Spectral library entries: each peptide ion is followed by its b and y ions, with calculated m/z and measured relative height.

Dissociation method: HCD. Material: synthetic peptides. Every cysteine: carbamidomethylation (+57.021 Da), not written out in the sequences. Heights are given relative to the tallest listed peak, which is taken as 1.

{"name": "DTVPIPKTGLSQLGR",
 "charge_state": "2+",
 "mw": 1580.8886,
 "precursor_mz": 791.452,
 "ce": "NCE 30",
 "ms2": [[175.119, 0.02, "y1"], [217.082, 0.13, "b2"], [232.140, 0.02, "y2"], [316.150, 0.08, "b3"], [413.203, 0.20, "b4"], [480.285, 0.03, "y9++"], [526.287, 0.02, "b5"], [528.812, 0.85, "y10++"], [560.315, 0.03, "y5"], [585.354, 0.03, "y11++"], [633.880, 0.86, "y12++"], [683.414, 0.08, "y13++"], [730.421, 0.09, "y7"], [733.938, 0.08, "y14++"], [831.468, 0.20, "y8"], [959.563, 0.04, "y9"], [1056.616, 1.00, "y10"], [1169.700, 0.06, "y11"], [1266.753, 0.47, "y12"]]}

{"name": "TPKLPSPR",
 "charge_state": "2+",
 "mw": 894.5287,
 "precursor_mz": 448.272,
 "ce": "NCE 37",
 "ms2": [[175.119, 0.08, "y1"], [199.108, 0.06, "b2"], [228.632, 0.02, "y4++"], [272.172, 0.07, "y2"], [327.203, 0.08, "b3"], [349.221, 0.01, "y6++"], [359.204, 0.03, "y3"], [397.748, 0.04, "y7++"], [440.287, 0.05, "b4"], [456.257, 1.00, "y4"], [569.341, 0.40, "y5"], [697.436, 0.29, "y6"], [794.488, 0.05, "y7"]]}

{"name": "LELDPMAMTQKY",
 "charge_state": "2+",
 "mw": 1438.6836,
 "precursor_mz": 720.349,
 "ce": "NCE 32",
 "ms2": [[182.081, 0.16, "y1"], [243.134, 1.00, "b2"], [310.176, 0.20, "y2"], [356.218, 0.07, "b3"], [438.235, 0.06, "y3"], [485.230, 0.24, "y8++"], [539.282, 0.16, "y4"], [670.323, 0.13, "y5"], [699.338, 0.03, "b6"], [741.360, 0.15, "y6"], [770.375, 0.04, "b7"], [872.400, 0.07, "y7"], [969.453, 0.85, "y8"], [1084.480, 0.23, "y9"], [1197.564, 0.21, "y10"], [1326.607, 0.04, "y11"]]}

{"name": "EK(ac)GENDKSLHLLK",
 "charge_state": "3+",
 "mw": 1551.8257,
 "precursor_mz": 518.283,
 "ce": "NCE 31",
 "ms2": [[147.113, 0.15, "y1"], [255.674, 0.02, "y4++"], [260.197, 0.11, "y2"], [300.155, 0.04, "b2"], [355.732, 0.02, "y6++"], [373.281, 0.06, "y3"], [419.779, 0.05, "y7++"], [477.293, 0.04, "y8++"], [510.340, 0.07, "y4"], [534.314, 0.13, "y9++"], [590.783, 0.02, "b10++"], [598.835, 0.05, "y10++"], [623.424, 0.04, "y5"], [627.346, 1.00, "y11++"], [647.325, 0.01, "b11++"], [703.867, 0.03, "b12++"], [710.456, 0.13, "y6"], [712.399, 0.06, "y12++"], [838.551, 0.03, "y7"], [953.578, 0.02, "y8"], [1067.621, 0.01, "y9"], [1180.559, 0.03, "b10"]]}

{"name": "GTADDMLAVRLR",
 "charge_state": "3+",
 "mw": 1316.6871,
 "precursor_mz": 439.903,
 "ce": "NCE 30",
 "ms2": [[159.076, 0.11, "b2"], [175.119, 0.06, "y1"], [288.203, 0.02, "y2"], [307.708, 0.03, "y5++"], [364.250, 0.05, "y6++"], [429.771, 0.37, "y7++"], [487.284, 0.43, "y8++"], [544.798, 0.54, "y9++"], [580.316, 1.00, "y10++"], [614.410, 0.03, "y5"], [727.494, 0.02, "y6"]]}

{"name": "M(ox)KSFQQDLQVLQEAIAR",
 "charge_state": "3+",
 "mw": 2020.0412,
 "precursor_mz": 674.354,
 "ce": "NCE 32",
 "ms2": [[175.119, 0.18, "y1"], [246.156, 0.20, "y2"], [276.138, 0.15, "b2"], [319.652, 0.02, "b5++"], [344.193, 0.04, "y6++"], [359.240, 0.13, "y3"], [363.170, 0.08, "b3"], [383.681, 0.03, "b6++"], [400.735, 0.05, "y7++"], [430.277, 0.37, "y4"], [441.195, 0.35, "b7++"], [497.737, 0.17, "b8++"], [510.238, 0.05, "b4"], [559.320, 0.58, "y5"], [561.766, 0.21, "b9++"], [611.300, 0.12, "b10++"], [638.297, 0.14, "b5"], [667.842, 0.02, "b11++"], [687.378, 0.96, "y6"], [766.355, 0.07, "b6"], [796.393, 0.01, "b13++"], [800.462, 1.00, "y7"], [881.382, 0.30, "b7"], [899.531, 0.59, "y8"], [994.466, 0.16, "b8"], [1027.589, 0.27, "y9"], [1122.525, 0.13, "b9"], [1140.674, 0.03, "y10"], [1221.593, 0.05, "b10"], [1255.700, 0.02, "y11"], [1334.677, 0.02, "b11"]]}

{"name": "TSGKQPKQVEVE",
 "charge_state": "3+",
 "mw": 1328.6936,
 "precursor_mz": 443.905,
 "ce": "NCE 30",
 "ms2": [[148.060, 1.00, "y1"], [189.087, 0.25, "b2"], [247.129, 0.19, "y2"], [374.203, 0.05, "b4"], [428.238, 0.12, "b8++"], [477.772, 0.19, "b9++"], [502.262, 0.22, "b5"], [542.293, 0.30, "b10++"], [542.803, 0.19, "y9++"], [591.828, 0.08, "b11++"], [855.468, 0.04, "b8"], [1083.579, 0.05, "b10"]]}

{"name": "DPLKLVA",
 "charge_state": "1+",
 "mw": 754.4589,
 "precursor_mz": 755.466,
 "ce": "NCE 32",
 "ms2": [[213.087, 0.28, "b2"], [326.171, 0.60, "b3"], [430.302, 0.34, "y4"], [454.266, 0.56, "b4"], [567.350, 1.00, "b5"], [640.439, 0.20, "y6"], [666.419, 0.53, "b6"]]}

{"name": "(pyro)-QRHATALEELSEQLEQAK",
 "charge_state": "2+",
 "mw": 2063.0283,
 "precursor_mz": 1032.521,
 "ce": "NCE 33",
 "ms2": [[147.113, 0.48, "y1"], [218.150, 0.87, "y2"], [268.140, 0.54, "b2"], [346.208, 0.71, "y3"], [405.199, 0.23, "b3"], [475.251, 0.76, "y4"], [476.236, 0.39, "b4"], [510.249, 0.60, "b9++"], [566.791, 0.32, "b10++"], [577.284, 0.28, "b5"], [588.335, 0.39, "y5"], [610.307, 0.33, "b11++"], [648.321, 0.35, "b6"], [652.322, 0.04, "y11++"], [674.828, 0.28, "b12++"], [716.394, 0.23, "y6"], [738.857, 1.00, "b13++"], [744.383, 0.10, "y13++"], [761.405, 0.52, "b7"], [795.400, 0.24, "b14++"], [845.436, 0.11, "y7"], [859.921, 0.24, "b15++"], [890.448, 0.66, "b8"], [923.950, 0.16, "b16++"], [932.468, 0.23, "y8"], [959.469, 0.12, "b17++"], [1019.490, 0.94, "b9"], [1045.552, 0.12, "y9"], [1132.575, 0.58, "b10"], [1174.595, 0.12, "y10"], [1219.607, 0.19, "b11"], [1303.638, 0.08, "y11"], [1348.649, 0.65, "b12"], [1416.722, 0.05, "y12"], [1476.708, 0.38, "b13"], [1487.759, 0.03, "y13"], [1589.792, 0.24, "b14"], [1718.834, 0.34, "b15"], [1846.893, 0.05, "b16"]]}

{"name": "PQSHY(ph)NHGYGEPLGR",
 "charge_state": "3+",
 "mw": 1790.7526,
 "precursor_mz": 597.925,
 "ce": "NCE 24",
 "ms2": [[175.119, 0.01, "y1"], [226.119, 0.24, "b2"], [313.151, 0.06, "b3"], [442.277, 0.28, "y4"], [472.674, 0.35, "b7++"], [493.246, 0.08, "y9++"], [501.185, 0.40, "b8++"], [582.717, 0.45, "b9++"], [611.227, 0.10, "b10++"], [628.341, 0.35, "y6"], [671.782, 0.13, "y11++"], [675.749, 0.46, "b11++"], [740.312, 0.13, "y12++"], [780.817, 0.04, "b13++"], [783.828, 1.00, "y13++"], [791.405, 0.21, "y7"], [807.282, 0.04, "b6"], [847.857, 0.06, "y14++"], [848.426, 0.36, "y8"]]}

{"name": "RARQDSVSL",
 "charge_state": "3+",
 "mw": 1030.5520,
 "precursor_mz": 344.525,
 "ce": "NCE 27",
 "ms2": [[132.102, 0.35, "y1"], [192.627, 0.02, "b3++"], [219.134, 0.16, "y2"], [256.656, 0.02, "b4++"], [314.170, 1.00, "b5++"], [357.686, 0.86, "b6++"], [407.220, 0.33, "b7++"], [450.736, 0.41, "b8++"], [714.364, 0.02, "b6"], [813.433, 0.02, "b7"]]}